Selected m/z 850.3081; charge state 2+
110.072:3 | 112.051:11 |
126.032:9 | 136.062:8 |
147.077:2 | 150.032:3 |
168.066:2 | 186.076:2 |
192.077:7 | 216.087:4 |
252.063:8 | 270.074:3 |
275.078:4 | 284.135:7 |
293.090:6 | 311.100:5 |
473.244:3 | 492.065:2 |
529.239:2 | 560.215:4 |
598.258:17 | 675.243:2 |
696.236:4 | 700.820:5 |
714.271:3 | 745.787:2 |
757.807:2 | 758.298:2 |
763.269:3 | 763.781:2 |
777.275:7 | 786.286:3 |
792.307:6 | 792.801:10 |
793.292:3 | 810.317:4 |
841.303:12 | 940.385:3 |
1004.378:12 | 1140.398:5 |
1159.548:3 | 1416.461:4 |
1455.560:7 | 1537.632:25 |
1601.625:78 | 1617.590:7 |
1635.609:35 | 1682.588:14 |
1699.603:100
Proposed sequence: DAGRES(+79.97)PTMDM(+15.99)EHQ
Estimated probability: 0.99
Modified residues: phosphorylation on S6 and oxidation on M11
Elemental formula: C62H99N20O30PS2
Calculated monoisotopic mass: 1698.6015 Da
Precursor error: +0.1 ppm
Backbone bonds with an ion: 8 of 13
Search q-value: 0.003
Source protein: ADAM10 endopeptidase (A0A913XV00)
Location: 698-711
Precursor neutral mass: 1698.602 Da
Specificity: one end was not made by the enzyme
Marked peaks: p = 1699.603, b6-98 = 598.258, y8 = 1004.378, p-18^2 = 841.303, y13^2 = 792.801, y2 = 284.135, b13^2 = 777.275, b13-98 = 1455.560, b10 = 1140.398, y4 = 560.215, b6 = 696.236, b12 = 1416.461, H immonium = 110.072, b7 = 793.292, y8-64 = 940.385, b5 = 529.239, y5 = 675.243, y1 = 147.077

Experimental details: The sample originates from Exaiptasia diaphana. Phosphoproteomics of the sea anemone Aiptasia comparing aposymbiotic (symbiont-free) and symbiotic anemones. The sample: material: whole anemones; extract: TiO2 phosphopeptide enrichment after high pH fractionation. Proteins were proteolysed with trypsin. Note that fragments of known charge are reported as if singly charged.